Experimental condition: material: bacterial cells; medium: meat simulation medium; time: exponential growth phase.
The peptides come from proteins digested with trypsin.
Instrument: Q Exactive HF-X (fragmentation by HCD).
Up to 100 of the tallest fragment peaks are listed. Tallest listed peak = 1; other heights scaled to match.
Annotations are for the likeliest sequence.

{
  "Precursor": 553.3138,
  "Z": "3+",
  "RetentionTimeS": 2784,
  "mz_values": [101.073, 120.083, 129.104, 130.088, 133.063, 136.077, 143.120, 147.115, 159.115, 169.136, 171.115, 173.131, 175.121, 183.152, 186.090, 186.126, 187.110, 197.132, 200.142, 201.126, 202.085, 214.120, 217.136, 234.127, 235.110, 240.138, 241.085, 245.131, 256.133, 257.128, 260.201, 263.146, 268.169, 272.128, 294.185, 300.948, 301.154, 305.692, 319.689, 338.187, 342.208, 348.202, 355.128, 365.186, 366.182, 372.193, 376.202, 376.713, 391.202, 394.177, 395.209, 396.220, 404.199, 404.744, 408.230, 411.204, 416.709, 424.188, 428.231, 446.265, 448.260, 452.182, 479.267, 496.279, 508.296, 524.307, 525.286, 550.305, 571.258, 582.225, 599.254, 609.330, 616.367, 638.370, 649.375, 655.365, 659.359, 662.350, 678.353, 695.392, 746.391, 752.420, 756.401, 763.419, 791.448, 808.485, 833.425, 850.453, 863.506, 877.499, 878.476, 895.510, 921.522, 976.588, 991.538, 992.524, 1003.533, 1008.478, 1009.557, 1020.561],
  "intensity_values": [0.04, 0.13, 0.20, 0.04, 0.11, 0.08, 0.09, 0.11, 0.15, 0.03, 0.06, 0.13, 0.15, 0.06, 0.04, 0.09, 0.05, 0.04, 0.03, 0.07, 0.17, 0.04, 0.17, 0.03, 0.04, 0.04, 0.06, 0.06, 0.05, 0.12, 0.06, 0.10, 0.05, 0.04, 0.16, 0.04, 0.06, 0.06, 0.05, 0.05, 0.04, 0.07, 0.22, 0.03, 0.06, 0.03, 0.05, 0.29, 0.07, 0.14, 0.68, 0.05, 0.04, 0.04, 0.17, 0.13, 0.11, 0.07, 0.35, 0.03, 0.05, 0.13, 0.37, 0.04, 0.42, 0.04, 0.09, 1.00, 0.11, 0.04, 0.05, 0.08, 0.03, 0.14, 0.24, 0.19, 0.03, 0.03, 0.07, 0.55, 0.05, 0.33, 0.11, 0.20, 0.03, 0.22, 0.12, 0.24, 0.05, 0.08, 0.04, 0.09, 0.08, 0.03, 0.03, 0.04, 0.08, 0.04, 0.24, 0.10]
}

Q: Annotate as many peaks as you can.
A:
y5: 550.305
b7: 695.392
y4: 479.267
b4: 428.231
y6: 649.375
b10: 1009.557
y8: 850.453
b8: 808.485
y7: 763.419
y1-H2O: 129.104
y3: 408.230
SN internal: 202.085
y2: 294.185
b6: 638.370
imm F: 120.083
b4-NH3: 411.204
LS-CO internal: 173.131
AAN internal: 257.128
y8-NH3: 833.425
y1: 147.115
y10: 1020.561
b5 2+: 263.146
b2: 186.126
b5: 525.286
LG-CO internal: 143.120
b9: 895.510
b9-H2O: 877.499
y10-NH3: 1003.533
LS internal: 201.126
y3-NH3: 391.202
b7 2+: 348.202
LG internal: 171.115
SNV internal: 301.154
b9 2+: 448.260
PLG internal: 268.169
y7-NH3: 746.391
b6 2+: 319.689
y1-NH3: 130.088
b10-NH3: 992.524
b10-H2O 2+: 496.279
AANF internal: 404.199
NV internal: 214.120
y4 2+: 240.138
AN internal: 186.090
b8 2+: 404.744
imm Q: 101.073
GLSN internal: 372.193
b10-H2O: 991.538
b8-NH3: 791.448

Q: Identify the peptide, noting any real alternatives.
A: KGNQPLGLSNVAANFK (99%)

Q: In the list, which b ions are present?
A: b2, b4, b5, b6, b7, b8, b9 and b10.